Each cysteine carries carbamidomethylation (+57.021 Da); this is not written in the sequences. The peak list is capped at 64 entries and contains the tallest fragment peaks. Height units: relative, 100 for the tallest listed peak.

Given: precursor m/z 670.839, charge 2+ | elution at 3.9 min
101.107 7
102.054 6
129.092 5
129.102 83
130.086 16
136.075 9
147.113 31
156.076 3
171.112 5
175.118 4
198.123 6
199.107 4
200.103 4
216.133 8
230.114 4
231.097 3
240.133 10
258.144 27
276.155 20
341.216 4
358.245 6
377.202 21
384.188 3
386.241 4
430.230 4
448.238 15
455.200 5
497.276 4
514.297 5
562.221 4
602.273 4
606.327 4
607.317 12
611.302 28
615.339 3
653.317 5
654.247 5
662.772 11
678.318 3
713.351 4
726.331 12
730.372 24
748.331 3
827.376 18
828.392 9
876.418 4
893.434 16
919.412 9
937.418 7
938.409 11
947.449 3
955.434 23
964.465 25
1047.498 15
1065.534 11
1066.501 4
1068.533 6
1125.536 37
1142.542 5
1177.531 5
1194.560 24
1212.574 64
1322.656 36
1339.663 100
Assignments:
- y1, 147.113
- y2, 276.155
- y3, 377.202
- y4, 448.238
- y5, 611.302
- y6, 726.331
- y7, 827.376
- y8, 955.434
- y10, 1125.536
- y11, 1212.574
- b2, 216.133
- b4, 386.241
- b5, 514.297
- b6, 615.339
- b7, 730.372
- b8, 893.434
- b9, 964.465
- b11, 1194.560
- y1-H2O, 129.102
- y1-NH3, 130.086
- y2-H2O, 258.144
- y4-H2O, 430.230
- y8-H2O, 937.418
- y8-NH3, 938.409
- b2-H2O, 198.123
- b2-NH3, 199.107
- b5-NH3, 497.276
- b7-NH3, 713.351
- b9-NH3, 947.449
- b10-H2O, 1047.498
- b11-NH3, 1177.531
- a1, 101.107
- a4, 358.245
- internal GL, 171.112
- internal QT, 230.114
- internal TE, 231.097
- Imm-E, 102.054
- Imm-Y, 136.075
Potential peptides: {"KSGLQTDYATEK": 0.99}
Elemental formula: C57H93N15O22; Share of listed intensity explained: 69%; Backbone bonds with an ion: 10 of 11; Neutral mass: 1339.663 Da; Order not fixed by the main ion series: G3-L4

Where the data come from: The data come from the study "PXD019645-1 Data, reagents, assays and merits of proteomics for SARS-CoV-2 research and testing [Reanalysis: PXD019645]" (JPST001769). The proteins underwent trypsin digestion. Analysis was carried out on Orbitrap Fusion Lumos.